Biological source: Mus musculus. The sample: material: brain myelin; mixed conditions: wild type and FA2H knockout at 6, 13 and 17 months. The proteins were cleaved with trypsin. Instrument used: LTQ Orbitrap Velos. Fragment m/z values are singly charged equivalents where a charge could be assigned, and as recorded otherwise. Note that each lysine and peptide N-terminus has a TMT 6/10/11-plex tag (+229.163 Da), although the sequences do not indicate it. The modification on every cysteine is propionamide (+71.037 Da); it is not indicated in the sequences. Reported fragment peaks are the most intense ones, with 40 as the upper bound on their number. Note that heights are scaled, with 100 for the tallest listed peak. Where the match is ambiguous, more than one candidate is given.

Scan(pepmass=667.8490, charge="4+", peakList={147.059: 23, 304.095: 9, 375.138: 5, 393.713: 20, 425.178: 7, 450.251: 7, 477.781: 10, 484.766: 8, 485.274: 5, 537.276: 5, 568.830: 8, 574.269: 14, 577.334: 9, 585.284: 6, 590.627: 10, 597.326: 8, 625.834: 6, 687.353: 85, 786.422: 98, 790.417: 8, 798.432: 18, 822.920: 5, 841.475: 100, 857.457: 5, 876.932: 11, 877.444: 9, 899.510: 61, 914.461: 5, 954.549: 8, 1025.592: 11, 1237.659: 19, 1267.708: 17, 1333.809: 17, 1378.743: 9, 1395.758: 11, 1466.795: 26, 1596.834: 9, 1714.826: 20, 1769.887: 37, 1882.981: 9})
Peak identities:
m/z 841.475: y6
m/z 954.549: y7
m/z 477.781: y7(2+)
m/z 1025.592: y8
m/z 577.334: y9(2+)
m/z 1267.708: y10
m/z 1395.758: y11
m/z 1466.795: y12
m/z 798.432: y13(2+)
m/z 1769.887: y14
m/z 590.627: y14(3+)
m/z 1882.981: y15
m/z 574.269: b4
m/z 687.353: b5
m/z 786.422: b6
m/z 899.510: b7
m/z 1714.826: b14
m/z 625.834: y10-NH3(2+)
m/z 1378.743: y11-NH3
m/z 876.932: y14-NH3(2+)
m/z 304.095: int CE
Best candidate: DDGGIVICEAQNQALPSGHSK
Probability: 99%
Modified residues: only the fixed ones
Molecular formula: C107[13C]8H188N30[15N]2O38S
Calculated mass: 2667.3692 Da
Precursor mass error: -0.9 ppm
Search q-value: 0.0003
Protein: Cell adhesion molecule 4 (Cadm4, Q8R464)
Organism: Mus musculus